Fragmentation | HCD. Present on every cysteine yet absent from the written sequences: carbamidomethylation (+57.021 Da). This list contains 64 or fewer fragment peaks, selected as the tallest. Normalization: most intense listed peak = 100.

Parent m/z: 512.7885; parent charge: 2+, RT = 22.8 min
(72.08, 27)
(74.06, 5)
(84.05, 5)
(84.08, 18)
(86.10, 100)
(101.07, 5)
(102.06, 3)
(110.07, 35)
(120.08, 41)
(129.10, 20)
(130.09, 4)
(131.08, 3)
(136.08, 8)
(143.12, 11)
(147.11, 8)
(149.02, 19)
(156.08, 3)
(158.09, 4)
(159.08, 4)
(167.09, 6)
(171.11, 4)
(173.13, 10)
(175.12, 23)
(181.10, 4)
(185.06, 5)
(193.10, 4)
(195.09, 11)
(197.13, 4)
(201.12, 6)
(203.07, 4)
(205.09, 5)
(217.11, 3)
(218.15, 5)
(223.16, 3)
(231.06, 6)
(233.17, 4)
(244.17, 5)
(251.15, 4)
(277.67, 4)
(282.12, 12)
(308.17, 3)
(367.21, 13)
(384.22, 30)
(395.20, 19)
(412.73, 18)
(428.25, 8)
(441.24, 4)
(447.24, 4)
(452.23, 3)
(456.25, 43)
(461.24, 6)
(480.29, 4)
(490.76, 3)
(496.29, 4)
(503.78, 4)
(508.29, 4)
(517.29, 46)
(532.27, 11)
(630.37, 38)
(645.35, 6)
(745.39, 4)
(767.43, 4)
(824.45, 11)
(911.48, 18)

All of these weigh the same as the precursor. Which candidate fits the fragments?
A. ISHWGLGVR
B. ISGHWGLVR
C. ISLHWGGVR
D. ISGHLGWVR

Choose D, ISGHLGWVR. How many b and y ions does each candidate match? 6 for A, 10 for B, 6 for C and 12 for D.

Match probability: 99%
Peak identities:
  72.08 immonium V
  86.10 immonium L/I
  110.07 immonium H
  143.12 int. LG-CO
  158.09 y(1)-NH3
  167.09 int. GH-CO
  171.11 int. LG
  173.13 a(2)
  175.12 y(1)
  195.09 int. GH
  201.12 b(2)
  223.16 int. HL-CO
  251.15 int. HL
  282.12 int. SGH
  308.17 int. GHL
  367.21 a(4)
  384.22 y(6) 2+
  395.20 b(4)
  412.73 y(7) 2+
  447.24 y(8)-H2O 2+
  456.25 y(8) 2+
  480.29 a(5)
  503.78 parent-H2O 2+
  508.29 b(5)
  517.29 y(4)
  630.37 y(5)
  767.43 y(6)
  824.45 y(7)
  911.48 y(8)